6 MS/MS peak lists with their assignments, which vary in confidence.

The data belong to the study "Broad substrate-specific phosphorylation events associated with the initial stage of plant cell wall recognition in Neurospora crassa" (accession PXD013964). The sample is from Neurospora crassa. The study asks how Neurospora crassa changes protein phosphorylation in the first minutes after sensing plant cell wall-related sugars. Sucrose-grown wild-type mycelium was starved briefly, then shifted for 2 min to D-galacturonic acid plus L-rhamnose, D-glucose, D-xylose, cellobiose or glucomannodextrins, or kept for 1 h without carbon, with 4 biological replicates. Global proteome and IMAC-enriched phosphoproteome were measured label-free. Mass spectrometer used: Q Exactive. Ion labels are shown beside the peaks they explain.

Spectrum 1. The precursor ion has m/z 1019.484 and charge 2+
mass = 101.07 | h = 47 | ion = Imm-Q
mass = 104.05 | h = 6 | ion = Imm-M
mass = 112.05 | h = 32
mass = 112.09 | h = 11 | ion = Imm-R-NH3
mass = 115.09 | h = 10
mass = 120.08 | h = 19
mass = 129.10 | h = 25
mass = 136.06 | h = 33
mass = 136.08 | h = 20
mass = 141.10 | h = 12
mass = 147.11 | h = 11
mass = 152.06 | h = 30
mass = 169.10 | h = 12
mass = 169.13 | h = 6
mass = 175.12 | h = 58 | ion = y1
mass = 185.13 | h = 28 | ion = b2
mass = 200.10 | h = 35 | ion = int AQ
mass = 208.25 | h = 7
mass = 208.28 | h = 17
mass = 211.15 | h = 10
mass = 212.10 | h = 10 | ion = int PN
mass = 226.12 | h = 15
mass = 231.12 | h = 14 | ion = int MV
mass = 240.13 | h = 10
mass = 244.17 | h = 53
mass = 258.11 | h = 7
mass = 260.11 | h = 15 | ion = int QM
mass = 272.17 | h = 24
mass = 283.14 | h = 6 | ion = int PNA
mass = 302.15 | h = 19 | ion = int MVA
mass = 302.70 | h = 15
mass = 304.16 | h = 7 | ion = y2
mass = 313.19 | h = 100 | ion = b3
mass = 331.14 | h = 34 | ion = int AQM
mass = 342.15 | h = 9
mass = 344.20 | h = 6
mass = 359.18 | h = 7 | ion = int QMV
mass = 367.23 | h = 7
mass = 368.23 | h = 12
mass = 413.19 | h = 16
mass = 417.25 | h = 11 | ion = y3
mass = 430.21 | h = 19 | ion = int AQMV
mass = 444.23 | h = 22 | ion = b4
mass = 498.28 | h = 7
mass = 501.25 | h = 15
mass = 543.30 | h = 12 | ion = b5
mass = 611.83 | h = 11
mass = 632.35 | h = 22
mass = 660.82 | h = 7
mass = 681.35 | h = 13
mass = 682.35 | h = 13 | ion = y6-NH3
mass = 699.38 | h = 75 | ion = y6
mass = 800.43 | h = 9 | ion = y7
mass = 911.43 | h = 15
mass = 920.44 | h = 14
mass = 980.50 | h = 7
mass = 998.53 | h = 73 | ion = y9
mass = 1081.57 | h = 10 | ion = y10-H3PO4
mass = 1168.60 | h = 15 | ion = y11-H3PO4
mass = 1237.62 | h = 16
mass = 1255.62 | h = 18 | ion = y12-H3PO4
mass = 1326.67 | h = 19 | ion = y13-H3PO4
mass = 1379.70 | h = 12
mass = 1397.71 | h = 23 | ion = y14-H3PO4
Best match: IAQMVAASST[Phospho]PTTPNALER
Estimated probability: 85%
Other candidates: IAQMVAASS[Phospho]TPTTPNALER (prob. 10%)
The peaks do not settle the modification site.
PTMs: phosphorylation on T10
Chemical formula: C82H141N24O32PS

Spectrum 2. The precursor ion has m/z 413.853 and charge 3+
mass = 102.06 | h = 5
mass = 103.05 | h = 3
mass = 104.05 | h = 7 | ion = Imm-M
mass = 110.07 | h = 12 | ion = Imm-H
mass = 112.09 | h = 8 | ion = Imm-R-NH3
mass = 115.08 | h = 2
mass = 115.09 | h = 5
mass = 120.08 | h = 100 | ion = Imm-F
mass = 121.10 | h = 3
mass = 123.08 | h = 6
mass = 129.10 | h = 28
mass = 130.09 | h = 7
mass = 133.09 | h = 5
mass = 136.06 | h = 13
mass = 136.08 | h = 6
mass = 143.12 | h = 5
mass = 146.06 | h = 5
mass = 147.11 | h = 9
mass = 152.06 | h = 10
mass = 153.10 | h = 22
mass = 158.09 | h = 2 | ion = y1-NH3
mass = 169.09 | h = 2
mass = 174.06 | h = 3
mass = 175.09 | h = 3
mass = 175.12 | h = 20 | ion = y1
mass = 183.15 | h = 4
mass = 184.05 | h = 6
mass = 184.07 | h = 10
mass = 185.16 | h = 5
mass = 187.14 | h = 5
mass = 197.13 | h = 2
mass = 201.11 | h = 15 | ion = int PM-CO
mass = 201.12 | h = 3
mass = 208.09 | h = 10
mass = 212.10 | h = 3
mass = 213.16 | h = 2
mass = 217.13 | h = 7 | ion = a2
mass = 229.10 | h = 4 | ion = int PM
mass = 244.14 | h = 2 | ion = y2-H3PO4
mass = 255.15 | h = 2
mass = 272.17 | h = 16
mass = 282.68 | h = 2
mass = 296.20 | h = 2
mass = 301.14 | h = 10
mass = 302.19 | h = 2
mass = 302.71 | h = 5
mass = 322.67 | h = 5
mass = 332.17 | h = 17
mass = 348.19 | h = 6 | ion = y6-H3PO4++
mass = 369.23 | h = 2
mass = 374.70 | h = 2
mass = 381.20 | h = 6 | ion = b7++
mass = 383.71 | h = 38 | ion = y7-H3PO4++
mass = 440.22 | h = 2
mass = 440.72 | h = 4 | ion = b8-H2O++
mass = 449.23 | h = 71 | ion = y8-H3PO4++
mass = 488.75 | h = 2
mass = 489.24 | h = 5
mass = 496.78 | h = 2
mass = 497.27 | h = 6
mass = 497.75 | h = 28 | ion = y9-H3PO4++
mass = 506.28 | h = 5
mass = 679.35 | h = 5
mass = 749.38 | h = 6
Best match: FPMATGRHS[Phospho]R
Estimated probability: 55%
Other candidates: FPMAT[Phospho]GRHSR (prob. 40%)
The peaks do not settle the modification site.

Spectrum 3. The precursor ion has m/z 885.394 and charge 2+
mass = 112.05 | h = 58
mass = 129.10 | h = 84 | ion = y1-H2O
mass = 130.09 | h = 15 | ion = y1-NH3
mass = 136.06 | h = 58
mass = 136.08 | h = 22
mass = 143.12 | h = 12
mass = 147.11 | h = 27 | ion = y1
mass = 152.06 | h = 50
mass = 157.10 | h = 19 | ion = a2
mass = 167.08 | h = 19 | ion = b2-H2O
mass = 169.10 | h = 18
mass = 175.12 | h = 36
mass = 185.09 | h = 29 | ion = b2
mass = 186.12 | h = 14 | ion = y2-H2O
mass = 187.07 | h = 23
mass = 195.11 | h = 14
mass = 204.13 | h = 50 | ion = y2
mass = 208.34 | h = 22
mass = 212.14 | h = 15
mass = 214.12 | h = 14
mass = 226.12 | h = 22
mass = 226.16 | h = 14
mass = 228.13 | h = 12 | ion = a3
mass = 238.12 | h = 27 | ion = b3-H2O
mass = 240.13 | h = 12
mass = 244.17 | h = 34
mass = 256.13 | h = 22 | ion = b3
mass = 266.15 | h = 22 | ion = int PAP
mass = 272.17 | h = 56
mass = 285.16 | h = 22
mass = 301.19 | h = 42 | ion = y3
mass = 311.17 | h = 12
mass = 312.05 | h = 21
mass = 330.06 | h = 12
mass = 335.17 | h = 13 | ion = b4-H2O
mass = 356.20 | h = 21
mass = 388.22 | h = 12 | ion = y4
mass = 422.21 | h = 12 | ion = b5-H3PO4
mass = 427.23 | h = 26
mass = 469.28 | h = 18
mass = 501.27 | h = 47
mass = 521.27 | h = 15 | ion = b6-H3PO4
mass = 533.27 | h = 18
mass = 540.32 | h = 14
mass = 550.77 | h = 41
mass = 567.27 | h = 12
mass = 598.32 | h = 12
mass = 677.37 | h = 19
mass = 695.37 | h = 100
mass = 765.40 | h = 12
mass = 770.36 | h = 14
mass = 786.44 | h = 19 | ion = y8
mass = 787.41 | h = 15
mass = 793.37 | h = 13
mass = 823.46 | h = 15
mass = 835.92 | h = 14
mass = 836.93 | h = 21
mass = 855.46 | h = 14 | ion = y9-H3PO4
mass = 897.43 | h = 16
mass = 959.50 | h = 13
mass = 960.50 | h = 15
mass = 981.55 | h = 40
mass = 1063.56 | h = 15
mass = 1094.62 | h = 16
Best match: SPAPS[Phospho]VPTS[Phospho]PTLSSPGK
Estimated probability: 40%
Other candidates: SPAPSVPT[Phospho]S[Phospho]PTLSSPGK (prob. 20%); SPAPSVPT[Phospho]SPTLS[Phospho]SPGK (prob. 10%); SPAPS[Phospho]VPTSPTLS[Phospho]SPGK (prob. 10%)
The peaks do not settle the modification site.

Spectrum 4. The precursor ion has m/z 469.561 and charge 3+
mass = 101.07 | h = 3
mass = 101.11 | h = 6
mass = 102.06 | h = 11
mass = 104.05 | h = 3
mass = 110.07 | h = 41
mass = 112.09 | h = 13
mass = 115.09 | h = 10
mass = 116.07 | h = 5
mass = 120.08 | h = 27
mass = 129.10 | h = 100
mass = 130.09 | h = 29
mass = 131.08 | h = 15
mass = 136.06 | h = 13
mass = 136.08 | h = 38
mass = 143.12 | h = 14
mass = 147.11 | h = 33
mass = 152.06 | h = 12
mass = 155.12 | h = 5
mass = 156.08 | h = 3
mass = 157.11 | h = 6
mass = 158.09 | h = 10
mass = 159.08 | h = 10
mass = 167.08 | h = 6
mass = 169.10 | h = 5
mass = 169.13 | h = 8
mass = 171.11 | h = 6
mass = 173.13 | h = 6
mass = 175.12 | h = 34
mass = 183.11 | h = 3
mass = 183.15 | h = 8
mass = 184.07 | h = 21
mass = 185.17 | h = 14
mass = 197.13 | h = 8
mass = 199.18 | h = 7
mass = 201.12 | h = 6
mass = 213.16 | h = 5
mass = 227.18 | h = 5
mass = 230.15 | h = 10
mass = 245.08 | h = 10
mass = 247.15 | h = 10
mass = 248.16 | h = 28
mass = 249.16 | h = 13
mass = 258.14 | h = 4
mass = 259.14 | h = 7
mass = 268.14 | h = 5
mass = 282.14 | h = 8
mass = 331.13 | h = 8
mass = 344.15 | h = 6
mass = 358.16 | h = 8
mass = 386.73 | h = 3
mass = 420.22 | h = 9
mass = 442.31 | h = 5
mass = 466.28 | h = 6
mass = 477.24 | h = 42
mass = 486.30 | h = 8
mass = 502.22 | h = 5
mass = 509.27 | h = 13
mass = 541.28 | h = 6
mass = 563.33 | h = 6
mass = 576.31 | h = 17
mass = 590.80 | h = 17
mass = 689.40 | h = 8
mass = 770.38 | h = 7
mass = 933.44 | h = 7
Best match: unknown

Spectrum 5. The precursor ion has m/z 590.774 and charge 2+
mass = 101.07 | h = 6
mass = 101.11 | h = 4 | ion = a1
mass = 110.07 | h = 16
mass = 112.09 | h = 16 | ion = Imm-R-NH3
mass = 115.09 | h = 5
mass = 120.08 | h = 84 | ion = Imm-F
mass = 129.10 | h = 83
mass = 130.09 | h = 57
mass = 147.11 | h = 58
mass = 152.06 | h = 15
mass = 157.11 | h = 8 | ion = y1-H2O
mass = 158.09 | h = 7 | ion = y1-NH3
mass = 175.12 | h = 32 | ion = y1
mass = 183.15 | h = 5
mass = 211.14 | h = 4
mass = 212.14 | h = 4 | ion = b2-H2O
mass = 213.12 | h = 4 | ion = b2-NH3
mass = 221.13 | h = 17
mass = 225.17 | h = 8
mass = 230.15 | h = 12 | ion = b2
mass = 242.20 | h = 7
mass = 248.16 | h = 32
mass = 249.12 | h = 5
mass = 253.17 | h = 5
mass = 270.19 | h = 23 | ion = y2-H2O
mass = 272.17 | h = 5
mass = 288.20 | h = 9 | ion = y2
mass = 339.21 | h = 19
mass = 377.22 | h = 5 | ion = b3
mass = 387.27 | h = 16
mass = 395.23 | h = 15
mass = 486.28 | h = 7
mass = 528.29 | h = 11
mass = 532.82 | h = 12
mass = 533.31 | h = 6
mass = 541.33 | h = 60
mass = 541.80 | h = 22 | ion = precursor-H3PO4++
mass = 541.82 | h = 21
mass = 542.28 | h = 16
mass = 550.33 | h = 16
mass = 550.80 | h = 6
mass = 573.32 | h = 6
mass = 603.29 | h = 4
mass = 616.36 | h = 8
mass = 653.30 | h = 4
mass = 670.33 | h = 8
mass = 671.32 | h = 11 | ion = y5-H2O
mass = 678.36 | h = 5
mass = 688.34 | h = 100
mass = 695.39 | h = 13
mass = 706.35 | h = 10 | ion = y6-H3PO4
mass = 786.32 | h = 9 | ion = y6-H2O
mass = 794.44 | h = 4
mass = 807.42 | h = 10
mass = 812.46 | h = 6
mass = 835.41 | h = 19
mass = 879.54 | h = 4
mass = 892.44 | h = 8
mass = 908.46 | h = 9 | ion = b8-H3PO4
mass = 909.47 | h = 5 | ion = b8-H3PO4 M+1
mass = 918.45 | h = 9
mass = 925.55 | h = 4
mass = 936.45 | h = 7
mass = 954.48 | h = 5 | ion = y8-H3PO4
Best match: KTFDS[Phospho]FSLR
Estimated probability: 50%
Other candidates: KTFDSFS[Phospho]LR (prob. 45%)
The peaks do not settle the modification site.

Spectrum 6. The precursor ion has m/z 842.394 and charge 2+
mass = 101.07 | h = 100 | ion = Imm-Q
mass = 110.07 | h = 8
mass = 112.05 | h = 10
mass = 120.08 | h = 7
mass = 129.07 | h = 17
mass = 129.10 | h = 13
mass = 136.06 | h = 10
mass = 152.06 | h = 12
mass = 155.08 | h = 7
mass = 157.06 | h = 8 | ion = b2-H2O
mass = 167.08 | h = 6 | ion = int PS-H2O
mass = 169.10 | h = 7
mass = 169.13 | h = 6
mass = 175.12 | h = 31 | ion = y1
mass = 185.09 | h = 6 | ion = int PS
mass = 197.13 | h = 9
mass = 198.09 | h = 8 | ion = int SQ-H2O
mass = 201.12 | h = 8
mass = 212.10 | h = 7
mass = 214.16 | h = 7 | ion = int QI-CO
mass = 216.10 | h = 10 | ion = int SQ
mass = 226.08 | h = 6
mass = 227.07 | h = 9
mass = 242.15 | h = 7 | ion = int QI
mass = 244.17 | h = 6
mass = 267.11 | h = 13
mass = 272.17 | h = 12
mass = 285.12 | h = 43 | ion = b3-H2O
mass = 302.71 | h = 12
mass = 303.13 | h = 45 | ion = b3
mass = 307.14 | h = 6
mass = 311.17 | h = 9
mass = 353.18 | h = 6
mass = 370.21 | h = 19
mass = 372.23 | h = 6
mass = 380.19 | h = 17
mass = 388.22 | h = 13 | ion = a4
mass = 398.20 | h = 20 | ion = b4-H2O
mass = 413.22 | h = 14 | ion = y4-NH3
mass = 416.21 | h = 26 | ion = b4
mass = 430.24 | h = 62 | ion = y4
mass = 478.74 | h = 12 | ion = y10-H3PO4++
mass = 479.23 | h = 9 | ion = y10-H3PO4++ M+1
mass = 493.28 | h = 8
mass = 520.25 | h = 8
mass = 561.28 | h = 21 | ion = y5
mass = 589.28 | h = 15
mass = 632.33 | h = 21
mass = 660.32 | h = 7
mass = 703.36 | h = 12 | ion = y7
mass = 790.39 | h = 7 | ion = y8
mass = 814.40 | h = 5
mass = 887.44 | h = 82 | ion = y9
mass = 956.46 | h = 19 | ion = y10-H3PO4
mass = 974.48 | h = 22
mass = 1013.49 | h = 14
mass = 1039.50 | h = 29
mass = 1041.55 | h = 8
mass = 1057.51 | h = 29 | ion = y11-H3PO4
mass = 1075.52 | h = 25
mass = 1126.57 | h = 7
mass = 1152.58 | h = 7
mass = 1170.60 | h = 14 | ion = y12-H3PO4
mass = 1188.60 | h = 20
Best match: SSQILTS[Phospho]PSAAMPSAR
Estimated probability: 80%
Other candidates: SSQILT[Phospho]SPSAAMPSAR (prob. 20%)
The peaks do not settle the modification site.